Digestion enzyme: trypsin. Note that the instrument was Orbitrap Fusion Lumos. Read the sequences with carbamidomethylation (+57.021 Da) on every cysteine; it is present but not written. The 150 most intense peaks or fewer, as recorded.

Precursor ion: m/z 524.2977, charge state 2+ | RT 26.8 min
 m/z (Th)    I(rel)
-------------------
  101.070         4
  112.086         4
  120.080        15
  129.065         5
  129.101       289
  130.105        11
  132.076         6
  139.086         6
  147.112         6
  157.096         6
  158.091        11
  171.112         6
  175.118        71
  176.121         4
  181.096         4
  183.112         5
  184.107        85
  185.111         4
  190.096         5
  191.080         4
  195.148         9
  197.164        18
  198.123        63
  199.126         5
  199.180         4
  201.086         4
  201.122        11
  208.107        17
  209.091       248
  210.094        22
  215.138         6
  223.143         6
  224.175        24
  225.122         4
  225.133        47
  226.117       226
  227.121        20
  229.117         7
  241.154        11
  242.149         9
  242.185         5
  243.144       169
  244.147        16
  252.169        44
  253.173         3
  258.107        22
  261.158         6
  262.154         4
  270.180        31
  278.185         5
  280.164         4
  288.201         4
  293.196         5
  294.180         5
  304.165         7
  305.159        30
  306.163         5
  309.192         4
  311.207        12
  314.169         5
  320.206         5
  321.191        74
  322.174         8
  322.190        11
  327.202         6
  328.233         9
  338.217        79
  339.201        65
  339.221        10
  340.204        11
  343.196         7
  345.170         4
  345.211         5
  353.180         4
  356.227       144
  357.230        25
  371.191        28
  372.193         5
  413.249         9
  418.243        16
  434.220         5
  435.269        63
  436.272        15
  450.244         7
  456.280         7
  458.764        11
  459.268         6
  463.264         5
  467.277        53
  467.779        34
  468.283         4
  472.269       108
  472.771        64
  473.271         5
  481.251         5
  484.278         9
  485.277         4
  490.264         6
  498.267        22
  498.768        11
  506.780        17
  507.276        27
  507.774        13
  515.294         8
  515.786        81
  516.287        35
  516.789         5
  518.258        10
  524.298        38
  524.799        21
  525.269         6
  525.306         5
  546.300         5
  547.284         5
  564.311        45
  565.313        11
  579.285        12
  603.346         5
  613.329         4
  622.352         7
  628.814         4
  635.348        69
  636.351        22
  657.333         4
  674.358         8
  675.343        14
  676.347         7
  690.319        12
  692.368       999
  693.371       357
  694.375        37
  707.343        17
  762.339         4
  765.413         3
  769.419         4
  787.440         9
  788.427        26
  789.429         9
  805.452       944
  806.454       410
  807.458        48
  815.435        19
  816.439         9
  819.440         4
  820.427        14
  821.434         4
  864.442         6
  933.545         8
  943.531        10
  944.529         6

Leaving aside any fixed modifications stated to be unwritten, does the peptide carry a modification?
Nope.

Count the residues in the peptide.
Number of residues: 9.

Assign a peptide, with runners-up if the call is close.
1. NKLGAELFR | 99%

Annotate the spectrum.
GA-CO internal (101.07); immonium R-NH3 (112.09); immonium F (120.08); GA internal (129.07); y1-NH3 (158.09); LG internal (171.11); y1 (175.12); y1 isotope (176.12); b4-H2O++ (198.12); AE internal (201.09); b2-H2O (225.13); b2-NH3 (226.12); b2-NH3 isotope (227.12); LGA internal (242.15); KL internal (242.19); b2 (243.14); b2 isotope (244.15); GAE internal (258.11); LF internal (261.16); y2-NH3 (305.16); y2-NH3 isotope (306.16); AEL internal (314.17); a3 (328.23); b3-H2O (338.22); b3-NH3 (339.20); b3-H2O isotope (339.22); b3-NH3 isotope (340.20); b3 (356.23); b3 isotope (357.23); LGAE internal (371.19); LGAE internal isotope (372.19); b4 (413.25); y3-NH3 (418.24); y3 (435.27); y3 isotope (436.27); y8-NH3++ (458.76); y8-NH3++ isotope (459.27); y8++ (467.28); y8++ isotope (467.78); y8++ 2nd isotope (468.28); precursor-H2O++ (515.29); precursor-NH3++ (515.79); precursor-NH3++ isotope (516.29); precursor-NH3++ 2nd isotope (516.79); precursor++ (524.30); precursor++ isotope (524.80); precursor++ 2nd isotope (525.31); y4-H2O (546.30); y4-NH3 (547.28); y4 (564.31); y4 isotope (565.31); b6 (613.33); y5 (635.35); y5 isotope (636.35); y6-H2O (674.36); y6-NH3 (675.34); y6-NH3 isotope (676.35); y6 (692.37); y6 isotope (693.37); y6 2nd isotope (694.38); y7-H2O (787.44); y7-NH3 (788.43); y7-NH3 isotope (789.43); y7 (805.45); y7 isotope (806.45); y7 2nd isotope (807.46); y8 (933.55)
Likely interfering peptide: EVIQEFQR (2+), giving b2 (229.12); y3 (450.24); y4 (579.29); y5 (707.34); y6 (820.43)